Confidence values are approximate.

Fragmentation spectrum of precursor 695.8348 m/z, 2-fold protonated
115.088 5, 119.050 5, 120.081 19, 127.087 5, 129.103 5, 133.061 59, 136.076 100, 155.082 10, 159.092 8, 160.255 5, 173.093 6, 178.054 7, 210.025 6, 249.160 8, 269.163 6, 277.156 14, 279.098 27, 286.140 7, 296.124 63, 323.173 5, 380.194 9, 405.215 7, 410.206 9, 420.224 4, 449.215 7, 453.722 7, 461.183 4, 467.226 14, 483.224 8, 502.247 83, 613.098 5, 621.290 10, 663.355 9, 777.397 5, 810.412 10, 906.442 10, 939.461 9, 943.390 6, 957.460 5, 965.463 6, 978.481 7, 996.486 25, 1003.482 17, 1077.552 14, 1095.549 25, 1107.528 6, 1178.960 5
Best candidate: GPPQSPVFEGVYN (prob. 99%)
Mods: none; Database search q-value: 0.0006; Source protein: Ataxin-2-like protein (ATXN2L, Q8WWM7); Position in protein: 107-119; Order not shown by the fragments: G1-P2, P3-Q4, P6-V7
Marked peaks:
115.088 5 <?>, 119.050 5 <?>, 120.081 19 <immonium F>, 127.087 5 <a2>, 129.103 5 <?>, 133.061 59 <y1>, 136.076 100 <immonium Y>, 155.082 10 <b2>, 159.092 8 <?>, 160.255 5 <?>, 173.093 6 <?>, 178.054 7 <?>, 210.025 6 <?>, 249.160 8 <?>, 269.163 6 <?>, 277.156 14 <?>, 279.098 27 <y2-NH3>, 286.140 7 <int. EGV>, 296.124 63 <y2>, 323.173 5 <int. PPQ>, 380.194 9 <b4>, 405.215 7 <?>, 410.206 9 <int. PPQS>, 420.224 4 <?>, 449.215 7 <b5-H2O>, 453.722 7 <?>, 461.183 4 <?>, 467.226 14 <b5>, 483.224 8 <?>, 502.247 83 <?>, 613.098 5 <?>, 621.290 10 <?>, 663.355 9 <b7>, 777.397 5 <?>, 810.412 10 <b8>, 906.442 10 <y8-H2O>, 939.461 9 <b9>, 943.390 6 <?>, 957.460 5 <?>, 965.463 6 <?>, 978.481 7 <b10-H2O>, 996.486 25 <b10>, 1003.482 17 <?>, 1077.552 14 <b11-H2O>, 1095.549 25 <b11>, 1107.528 6 <?>, 1178.960 5 <?>

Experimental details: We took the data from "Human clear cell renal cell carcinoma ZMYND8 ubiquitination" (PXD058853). Source species: Homo sapiens. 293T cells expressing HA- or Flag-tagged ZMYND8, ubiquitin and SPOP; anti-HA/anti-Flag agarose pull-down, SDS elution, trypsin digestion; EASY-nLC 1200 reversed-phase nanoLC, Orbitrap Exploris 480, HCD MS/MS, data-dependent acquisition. The sample: strain: HEK293T; material: cell lysate immunoprecipitate; genotype: overexpression of tagged ZMYND8, ubiquitin and SPOP. Cleaved with trypsin. Charge deconvolution was applied to those fragments whose charge was readable.